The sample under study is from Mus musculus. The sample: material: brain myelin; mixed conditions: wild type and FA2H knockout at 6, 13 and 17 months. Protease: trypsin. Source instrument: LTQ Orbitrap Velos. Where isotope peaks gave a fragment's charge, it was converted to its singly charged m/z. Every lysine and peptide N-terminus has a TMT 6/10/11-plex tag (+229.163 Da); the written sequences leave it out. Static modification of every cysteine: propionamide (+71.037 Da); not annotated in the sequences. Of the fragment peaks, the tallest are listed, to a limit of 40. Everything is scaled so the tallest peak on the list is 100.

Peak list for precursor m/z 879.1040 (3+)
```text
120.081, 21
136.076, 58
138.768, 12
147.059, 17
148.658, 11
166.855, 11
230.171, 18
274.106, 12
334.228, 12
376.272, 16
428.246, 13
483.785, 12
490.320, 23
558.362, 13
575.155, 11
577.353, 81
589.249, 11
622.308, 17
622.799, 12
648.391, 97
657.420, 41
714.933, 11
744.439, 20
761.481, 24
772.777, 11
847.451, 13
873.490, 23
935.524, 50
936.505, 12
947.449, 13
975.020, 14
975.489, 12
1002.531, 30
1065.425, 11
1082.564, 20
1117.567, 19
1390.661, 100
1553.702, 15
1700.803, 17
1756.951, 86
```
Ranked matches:
#1 ITNVSEEDSGEYFCLASNK | 0.99
Mods: only the fixed ones
Precursor error: +0.5 ppm
Share of listed intensity explained: 65%
Backbone bonds with an ion: 13 of 18
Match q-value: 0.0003
From protein: Neurofascin (Nfasc, Q810U3)
Organism: Mus musculus
Observed mass: 2634.290 Da
Fragment matches:
y1: 376.272
y2: 490.320
y3: 577.353
y4: 648.391
y5: 761.481
y6: 935.524
b4: 657.420
b5: 744.439
b6: 873.490
b7: 1002.531
b8: 1117.567
b11: 1390.661
b12: 1553.702
b13: 1700.803
internal SGE: 274.106
imm. F: 120.081
imm. Y: 136.076
cleaved tag: 230.171